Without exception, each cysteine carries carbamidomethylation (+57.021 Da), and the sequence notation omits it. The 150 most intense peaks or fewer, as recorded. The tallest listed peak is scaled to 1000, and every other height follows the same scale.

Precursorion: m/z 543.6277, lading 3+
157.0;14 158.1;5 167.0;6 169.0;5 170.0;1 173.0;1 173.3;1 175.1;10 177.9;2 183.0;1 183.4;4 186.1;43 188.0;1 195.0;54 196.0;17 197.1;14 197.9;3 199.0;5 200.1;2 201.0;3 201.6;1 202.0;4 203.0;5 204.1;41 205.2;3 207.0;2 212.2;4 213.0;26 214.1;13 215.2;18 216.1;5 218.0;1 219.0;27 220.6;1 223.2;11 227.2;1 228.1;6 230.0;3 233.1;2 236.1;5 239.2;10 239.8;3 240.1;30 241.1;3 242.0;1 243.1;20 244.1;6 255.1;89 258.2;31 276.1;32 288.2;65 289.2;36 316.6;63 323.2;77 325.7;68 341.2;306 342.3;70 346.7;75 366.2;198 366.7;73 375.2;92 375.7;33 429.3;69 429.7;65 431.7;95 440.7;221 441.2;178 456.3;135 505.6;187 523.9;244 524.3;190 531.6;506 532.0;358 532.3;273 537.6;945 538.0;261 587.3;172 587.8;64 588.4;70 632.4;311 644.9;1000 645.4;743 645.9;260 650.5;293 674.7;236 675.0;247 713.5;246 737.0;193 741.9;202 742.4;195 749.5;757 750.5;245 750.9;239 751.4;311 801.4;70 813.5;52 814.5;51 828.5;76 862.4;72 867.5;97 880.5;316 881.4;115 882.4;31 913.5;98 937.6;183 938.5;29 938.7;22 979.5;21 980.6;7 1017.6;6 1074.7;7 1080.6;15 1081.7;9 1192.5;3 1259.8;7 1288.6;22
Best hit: RPPVVTVMGHVDHGK, probability 0.99
Elemental formula: C71H117N23O19S | Calculated mass: 1627.8617 Da | Error: -0.3 ppm | Backbone bonds with an ion: 8 of 14 | Taxon: Acidithiobacillus caldus | Measured neutral mass: 1627.861 Da
Interpreted peaks: 204.1 y(2) +GK, 341.2 y(3) +H, 456.3 y(4) +D, 346.7 y(6)++ +HV, 880.5 y(8) +MG, 979.5 y(9) +V, 737.0 y(14)++, 650.5 b(6), 325.7 b(6)++, 937.6 b(9) +VMG, 587.3 b(11)++ +HV, 1288.6 b(12) +D, 644.9 b(12)++, 713.5 b(13)++ +H, 741.9 b(14)++ +G, 186.1 y(2)-H2O, 532.0 y(10)-H2O++, 632.4 b(6)-H2O, 366.2 y(7)-H2O++ or b(7)-H2O++, 375.2 y(7)++ or b(7)++, 431.7 y(8)-H2O++ or b(8)-H2O++, 440.7 y(8)++ or b(8)++, 749.5 b(7) or y(7), 881.4 y(8) isotope, 938.5 b(9) isotope, 980.6 y(9) isotope

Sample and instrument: The sample comes from Acidithiobacillus caldus. Sample conditions: material: planktonic cells. enzyme=trypsin. What were the spectra measured on? LTQ Orbitrap Elite. Fragment tolerance: 0.5 m/z.